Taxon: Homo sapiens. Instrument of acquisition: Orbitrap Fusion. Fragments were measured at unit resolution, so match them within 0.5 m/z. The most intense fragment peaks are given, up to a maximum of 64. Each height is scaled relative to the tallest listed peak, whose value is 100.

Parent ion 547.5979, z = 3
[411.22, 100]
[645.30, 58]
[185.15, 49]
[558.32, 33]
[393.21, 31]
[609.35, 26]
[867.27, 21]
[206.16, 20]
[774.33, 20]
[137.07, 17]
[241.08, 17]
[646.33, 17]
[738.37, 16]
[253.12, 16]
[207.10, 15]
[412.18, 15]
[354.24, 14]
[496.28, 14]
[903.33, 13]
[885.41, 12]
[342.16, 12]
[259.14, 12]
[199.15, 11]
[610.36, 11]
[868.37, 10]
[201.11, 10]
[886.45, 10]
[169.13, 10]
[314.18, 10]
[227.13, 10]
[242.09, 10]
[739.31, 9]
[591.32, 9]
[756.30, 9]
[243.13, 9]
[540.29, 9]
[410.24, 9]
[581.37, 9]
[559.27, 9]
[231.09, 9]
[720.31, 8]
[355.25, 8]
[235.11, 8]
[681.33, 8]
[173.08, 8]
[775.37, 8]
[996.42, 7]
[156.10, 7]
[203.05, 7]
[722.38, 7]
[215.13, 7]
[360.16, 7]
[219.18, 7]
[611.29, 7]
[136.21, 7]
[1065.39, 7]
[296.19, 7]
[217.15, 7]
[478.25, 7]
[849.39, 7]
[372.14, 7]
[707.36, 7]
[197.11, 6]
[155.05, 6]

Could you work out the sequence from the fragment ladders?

The precursor is at m/z 547.5979, its charge is 3+, and its neutral mass is 1639.772 Da.

We read the y series from the C-terminus, starting from water plus a proton (19.018):
y? 185.15: +166.13 = an unread stretch
y? 314.18: +129.03 = E
y? 411.22: +97.04 = P
y? 558.32: +147.10 = F
y? 645.30: +86.98 = S
y? 774.33: +129.03 = E
y? 903.33: +129.00 = E
Subtract the last y ion from the whole peptide (MH+): 737.45 = an unread stretch

In the b series, reading runs from the N-terminus and begins at a proton (1.007):
b? 496.28: +495.27 = an unread stretch
b? 609.35: +113.07 = L/I
b? 738.37: +129.02 = E
b? 867.27: +128.90 = E
b? 996.42: +129.15 = E

These singly charged ions give only part of the sequence: [495.27]LEEESFPE[166.13]. Each L may be isoleucine.

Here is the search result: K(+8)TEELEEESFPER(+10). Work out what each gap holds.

495.27 = K(+8)TEE (calculated 495.242)
166.13 = R(+10) (calculated 166.109)
The peptide's calculated mass is 1639.770 Da.

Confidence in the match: 0.99
Peak identities: 185.15 y1, 314.18 y2, 411.22 y3, 206.16 y3++, 558.32 y4, 645.30 y5, 774.33 y6, 903.33 y7, 496.28 b4, 609.35 b5, 738.37 b6, 867.27 b7, 996.42 b8, 296.19 y2-H2O, 393.21 y3-H2O, 540.29 y4-H2O, 756.30 y6-H2O, 885.41 y7-H2O, 478.25 b4-H2O, 591.32 b5-H2O, 849.39 b7-H2O, 1065.39 b9-H2O, 581.37 a5, 412.18 y3 M+1, 559.27 y4 M+1, 610.36 b5 M+1, 646.33 y5 M+1, 739.31 b6 M+1, 775.37 y6 M+1, 868.37 b7 M+1